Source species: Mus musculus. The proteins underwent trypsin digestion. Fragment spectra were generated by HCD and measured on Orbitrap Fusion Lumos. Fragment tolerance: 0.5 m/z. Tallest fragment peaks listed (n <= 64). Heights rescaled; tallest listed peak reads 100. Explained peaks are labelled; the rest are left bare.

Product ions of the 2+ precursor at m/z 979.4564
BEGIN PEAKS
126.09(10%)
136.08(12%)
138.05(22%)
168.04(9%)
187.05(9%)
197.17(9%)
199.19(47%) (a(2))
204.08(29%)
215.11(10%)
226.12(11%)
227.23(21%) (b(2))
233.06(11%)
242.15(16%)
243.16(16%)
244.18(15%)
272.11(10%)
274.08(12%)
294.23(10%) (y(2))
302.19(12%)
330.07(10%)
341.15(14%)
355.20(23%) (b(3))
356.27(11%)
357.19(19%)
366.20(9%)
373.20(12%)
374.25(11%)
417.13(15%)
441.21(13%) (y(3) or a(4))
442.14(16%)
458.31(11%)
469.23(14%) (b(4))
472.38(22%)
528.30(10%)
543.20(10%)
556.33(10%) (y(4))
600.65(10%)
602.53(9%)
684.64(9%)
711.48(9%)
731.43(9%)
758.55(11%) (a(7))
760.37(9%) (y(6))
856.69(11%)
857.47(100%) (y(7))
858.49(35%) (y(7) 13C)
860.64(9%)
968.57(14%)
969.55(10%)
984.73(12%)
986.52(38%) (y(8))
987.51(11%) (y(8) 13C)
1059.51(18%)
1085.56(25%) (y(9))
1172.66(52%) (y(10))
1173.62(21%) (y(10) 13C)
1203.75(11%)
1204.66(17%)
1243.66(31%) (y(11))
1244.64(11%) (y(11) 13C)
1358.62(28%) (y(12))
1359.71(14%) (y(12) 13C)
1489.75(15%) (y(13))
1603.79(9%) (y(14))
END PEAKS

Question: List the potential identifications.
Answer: LIQNMDASVEPCTDFFK, almost certain

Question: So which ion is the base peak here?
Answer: The ion at m/z 857.47 is y(7), corresponding to the last 7 residues (PCTDFFK), charge 1+.

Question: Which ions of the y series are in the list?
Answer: y2, y4, y6, y7, y8, y9, y10, y11, y12, y13 and y14.

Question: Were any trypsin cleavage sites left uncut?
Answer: Zero.

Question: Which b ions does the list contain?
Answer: b2, b3 and b4.